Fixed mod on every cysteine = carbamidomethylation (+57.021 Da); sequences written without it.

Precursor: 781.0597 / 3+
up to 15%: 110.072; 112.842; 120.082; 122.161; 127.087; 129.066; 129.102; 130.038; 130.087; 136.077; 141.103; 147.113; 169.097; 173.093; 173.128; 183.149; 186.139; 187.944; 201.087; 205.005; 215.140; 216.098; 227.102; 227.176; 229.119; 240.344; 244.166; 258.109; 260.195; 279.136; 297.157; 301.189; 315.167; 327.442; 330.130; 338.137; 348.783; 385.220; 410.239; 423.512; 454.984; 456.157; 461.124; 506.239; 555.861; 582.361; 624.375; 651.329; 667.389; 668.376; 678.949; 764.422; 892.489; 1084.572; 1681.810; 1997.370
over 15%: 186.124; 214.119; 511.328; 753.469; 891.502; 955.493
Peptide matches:
1) NVTLTLAEEASQEPEM[Oxidation]APLGPK, 90%
Chemical formula: C100H165N25O37S | Theoretical neutral mass: 2340.1519 Da | Mass error: +2.3 ppm | Share of listed intensity explained: 54% | Measured neutral mass: 2340.157 Da
Peak labels:
147.113 → y1
244.166 → y2
301.189 → y3
511.328 → y5
582.361 → y6
955.493 → y9
214.119 → b2
315.167 → b3
129.102 → y1-H2O
130.087 → y1-NH3
891.502 → y9-CH4SO
297.157 → b3-H2O
410.239 → b4-H2O
624.375 → b6-H2O
186.124 → a2
141.103 → int(AP-CO)
169.097 → int(AP)
173.093 → int(AE-CO)
201.087 → int(AE)
215.140 → int(TL)
216.098 → int(SQ)
227.102 → int(EP)
258.109 → int(QE)
330.130 → int(AEE)

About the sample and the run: This sample is of Homo sapiens origin. Proteins were digested with trypsin. Fragmentation was carried out by HCD.